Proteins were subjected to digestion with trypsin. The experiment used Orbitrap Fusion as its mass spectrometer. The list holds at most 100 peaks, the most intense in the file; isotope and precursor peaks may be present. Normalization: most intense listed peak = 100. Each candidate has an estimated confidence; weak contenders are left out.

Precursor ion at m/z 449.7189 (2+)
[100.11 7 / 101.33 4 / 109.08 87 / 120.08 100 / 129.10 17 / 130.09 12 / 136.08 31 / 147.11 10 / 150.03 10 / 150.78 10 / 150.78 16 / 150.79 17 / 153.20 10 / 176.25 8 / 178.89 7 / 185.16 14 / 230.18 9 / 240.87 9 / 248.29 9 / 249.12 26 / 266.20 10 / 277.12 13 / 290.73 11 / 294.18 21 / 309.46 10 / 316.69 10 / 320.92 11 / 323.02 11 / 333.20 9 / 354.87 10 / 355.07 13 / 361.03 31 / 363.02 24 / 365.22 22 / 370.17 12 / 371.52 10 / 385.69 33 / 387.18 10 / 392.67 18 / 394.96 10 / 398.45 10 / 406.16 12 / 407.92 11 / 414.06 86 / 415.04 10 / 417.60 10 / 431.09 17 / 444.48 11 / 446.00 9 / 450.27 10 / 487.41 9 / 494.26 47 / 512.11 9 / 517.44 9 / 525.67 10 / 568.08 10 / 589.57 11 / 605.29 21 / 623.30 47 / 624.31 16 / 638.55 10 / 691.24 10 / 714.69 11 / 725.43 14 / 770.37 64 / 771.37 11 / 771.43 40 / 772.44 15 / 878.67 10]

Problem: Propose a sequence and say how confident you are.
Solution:
#1 GAFEEAFK: 99%

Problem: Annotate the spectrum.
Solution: immonium F at 120.08, y6+ at 770.37, y4+ at 494.26, y5+ at 623.30, y6++ at 385.69, y3+ at 365.22, y5-H2O+ at 605.29, y2+ at 294.18, y1-H2O+ at 129.10, y5+ isotope at 624.31, FEE internal at 406.16, y1-NH3+ at 130.09, y6+ isotope at 771.37, y1+ at 147.11